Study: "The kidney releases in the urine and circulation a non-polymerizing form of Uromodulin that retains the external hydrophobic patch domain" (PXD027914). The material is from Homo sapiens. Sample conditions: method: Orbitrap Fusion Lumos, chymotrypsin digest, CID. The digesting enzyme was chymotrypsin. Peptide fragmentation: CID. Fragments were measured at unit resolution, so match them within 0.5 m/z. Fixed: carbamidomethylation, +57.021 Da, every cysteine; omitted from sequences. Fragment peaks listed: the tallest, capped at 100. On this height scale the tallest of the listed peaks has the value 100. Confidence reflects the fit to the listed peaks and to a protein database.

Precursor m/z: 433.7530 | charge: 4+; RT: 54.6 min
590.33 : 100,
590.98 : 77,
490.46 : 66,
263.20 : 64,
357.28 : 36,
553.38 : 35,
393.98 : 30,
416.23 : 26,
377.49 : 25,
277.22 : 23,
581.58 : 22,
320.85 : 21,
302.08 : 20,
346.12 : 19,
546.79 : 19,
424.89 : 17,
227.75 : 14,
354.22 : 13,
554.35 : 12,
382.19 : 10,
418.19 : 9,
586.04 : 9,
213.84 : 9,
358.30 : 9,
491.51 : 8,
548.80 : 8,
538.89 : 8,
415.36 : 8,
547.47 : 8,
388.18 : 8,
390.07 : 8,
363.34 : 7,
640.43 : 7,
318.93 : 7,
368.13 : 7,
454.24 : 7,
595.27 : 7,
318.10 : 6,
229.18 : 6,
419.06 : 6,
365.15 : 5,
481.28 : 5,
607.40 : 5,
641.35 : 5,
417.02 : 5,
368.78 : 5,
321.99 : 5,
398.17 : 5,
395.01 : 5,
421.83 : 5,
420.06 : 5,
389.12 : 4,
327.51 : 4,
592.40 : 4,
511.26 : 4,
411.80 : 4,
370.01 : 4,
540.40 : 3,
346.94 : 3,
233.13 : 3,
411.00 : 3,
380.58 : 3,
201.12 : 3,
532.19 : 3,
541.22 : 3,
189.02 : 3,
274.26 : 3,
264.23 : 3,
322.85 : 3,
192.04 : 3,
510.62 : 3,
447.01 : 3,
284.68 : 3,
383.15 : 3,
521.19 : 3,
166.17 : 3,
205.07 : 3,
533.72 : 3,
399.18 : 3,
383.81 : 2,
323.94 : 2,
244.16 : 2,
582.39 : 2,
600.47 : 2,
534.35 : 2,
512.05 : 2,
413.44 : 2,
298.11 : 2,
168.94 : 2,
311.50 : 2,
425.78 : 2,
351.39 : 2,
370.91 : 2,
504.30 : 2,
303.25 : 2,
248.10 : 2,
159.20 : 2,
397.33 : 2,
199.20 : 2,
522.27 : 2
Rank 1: SRLPVSLSEGRLRVY, 99%
Modified residues: none
Molecular formula: C76H130N24O22
Calculated monoisotopic mass: 1730.9792 Da
Error: +2.2 ppm
Bond coverage: 7 of 14
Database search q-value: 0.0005
Protein match: IgGFc-binding protein (FCGBP, Q9Y6R7)
Protein's organism: Homo sapiens
Measured neutral mass: 1730.983 Da
Stretches of unproven order: S1-R2, S8-E9, G10-Y15
Fragment assignments: 382.19 y6++, 490.46 y8++, 546.79 y9++, 590.33 y10++, 244.16 b2, 357.28 b3, 454.24 b4, 227.75 b4++, 553.38 b5, 277.22 b5++, 320.85 b6++, 377.49 b7++, 263.20 y2-H2O, 358.30 b3 isotope, 554.35 b5 isotope